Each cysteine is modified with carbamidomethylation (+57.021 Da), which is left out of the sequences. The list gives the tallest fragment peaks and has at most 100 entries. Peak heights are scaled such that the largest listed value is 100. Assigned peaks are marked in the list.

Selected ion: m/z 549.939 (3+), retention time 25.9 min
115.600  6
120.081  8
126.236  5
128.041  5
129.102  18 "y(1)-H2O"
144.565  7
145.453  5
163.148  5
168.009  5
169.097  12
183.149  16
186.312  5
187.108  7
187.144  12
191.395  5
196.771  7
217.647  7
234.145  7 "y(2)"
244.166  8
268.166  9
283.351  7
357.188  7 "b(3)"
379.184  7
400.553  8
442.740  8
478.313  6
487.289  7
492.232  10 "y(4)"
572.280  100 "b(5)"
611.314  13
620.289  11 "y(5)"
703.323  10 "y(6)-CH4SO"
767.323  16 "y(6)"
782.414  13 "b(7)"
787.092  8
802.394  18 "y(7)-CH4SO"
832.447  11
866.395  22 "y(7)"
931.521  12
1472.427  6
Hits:
* REATNPLVM(+15.99)QEESK (prob. 0.99)
PTMs: oxidation on M9
Calculated mass: 1646.7934 Da
Intensity explained: 50%
Cleavages seen: 7 of 13
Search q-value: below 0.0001
Neutral mass: 1646.795 Da

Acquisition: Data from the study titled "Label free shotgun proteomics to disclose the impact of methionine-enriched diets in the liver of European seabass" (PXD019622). This sample is of Dicentrarchus labrax origin. The digestion used trypsin. Instrument used: Q Exactive.